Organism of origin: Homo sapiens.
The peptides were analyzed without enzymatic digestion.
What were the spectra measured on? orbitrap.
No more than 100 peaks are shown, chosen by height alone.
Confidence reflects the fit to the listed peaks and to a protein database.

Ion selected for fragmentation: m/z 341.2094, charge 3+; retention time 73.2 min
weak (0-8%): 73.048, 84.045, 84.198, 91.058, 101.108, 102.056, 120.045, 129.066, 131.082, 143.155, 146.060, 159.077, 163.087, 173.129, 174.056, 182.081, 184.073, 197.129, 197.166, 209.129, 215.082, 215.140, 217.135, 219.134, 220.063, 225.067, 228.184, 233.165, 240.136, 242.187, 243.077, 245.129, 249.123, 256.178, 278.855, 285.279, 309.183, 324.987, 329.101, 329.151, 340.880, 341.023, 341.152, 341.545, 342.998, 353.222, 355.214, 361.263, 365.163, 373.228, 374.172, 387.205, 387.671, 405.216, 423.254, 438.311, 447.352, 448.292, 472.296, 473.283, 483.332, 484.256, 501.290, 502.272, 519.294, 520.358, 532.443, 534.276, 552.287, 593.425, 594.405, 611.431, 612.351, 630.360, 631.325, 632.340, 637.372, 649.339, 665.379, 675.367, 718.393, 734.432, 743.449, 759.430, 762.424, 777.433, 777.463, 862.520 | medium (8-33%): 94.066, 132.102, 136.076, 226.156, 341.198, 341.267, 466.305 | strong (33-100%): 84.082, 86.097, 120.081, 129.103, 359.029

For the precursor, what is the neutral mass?
Neutral mass = 3 × (m/z − 1.00728) = 1020.606 Da.

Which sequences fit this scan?
KPFEKFLL [very high]

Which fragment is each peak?
imm(E-18) = 84.045; imm(K-17) = 84.082; imm(L/I) = 86.097; a1 = 101.108; imm(E) = 102.056; imm(F) = 120.081; y1 = 132.102; b2-17 = 209.129; y5(3+) = 217.135; b2 = 226.156; internal PF = 245.129; b3-18 = 355.214; b3 = 373.228; internal PFE = 374.172; internal FEK-18 = 387.205; internal FEK = 405.216; b4-18 = 484.256; b4 = 502.272; y4 = 520.358; internal FEKF = 552.287; b5-18 = 612.351; b5 = 630.360; internal PFEKF = 649.339; b6-18 = 759.430; internal PFEKFL = 762.424; b6 = 777.433